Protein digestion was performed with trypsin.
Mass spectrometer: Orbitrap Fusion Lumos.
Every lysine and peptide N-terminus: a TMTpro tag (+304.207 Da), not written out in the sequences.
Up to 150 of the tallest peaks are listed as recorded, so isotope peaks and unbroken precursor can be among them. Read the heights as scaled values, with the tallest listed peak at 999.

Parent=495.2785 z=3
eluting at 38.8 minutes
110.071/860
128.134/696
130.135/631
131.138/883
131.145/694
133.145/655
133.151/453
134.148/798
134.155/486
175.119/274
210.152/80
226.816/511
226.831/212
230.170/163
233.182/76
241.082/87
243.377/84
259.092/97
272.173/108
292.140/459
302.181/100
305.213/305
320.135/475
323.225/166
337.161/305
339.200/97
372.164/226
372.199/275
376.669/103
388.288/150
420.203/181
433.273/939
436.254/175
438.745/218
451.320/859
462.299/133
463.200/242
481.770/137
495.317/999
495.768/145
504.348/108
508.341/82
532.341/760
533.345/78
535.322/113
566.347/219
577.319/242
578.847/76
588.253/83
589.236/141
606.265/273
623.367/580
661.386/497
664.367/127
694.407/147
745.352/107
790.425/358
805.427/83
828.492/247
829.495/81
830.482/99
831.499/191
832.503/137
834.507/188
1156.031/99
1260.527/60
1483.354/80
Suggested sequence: QVEEAGDK
Confidence: 99%
Modifications: only the fixed ones
Error: -2.6 ppm
Backbone bonds with an ion: 7 of 7
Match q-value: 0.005
Observed mass: 1482.814 Da
Explained peaks: 451.320 y1+, 566.347 y2+, 623.367 y3+, 694.407 y4+, 433.273 b1+, 532.341 b2+, 661.386 b3+, 790.425 b4+, 504.348 a2+, 305.213 cleaved tag, 128.134 tag reporter, 130.135 tag reporter, 131.138 tag reporter, 131.145 tag reporter, 133.145 tag reporter, 133.151 tag reporter, 134.148 tag reporter, 134.155 tag reporter, 533.345 b2+ iso1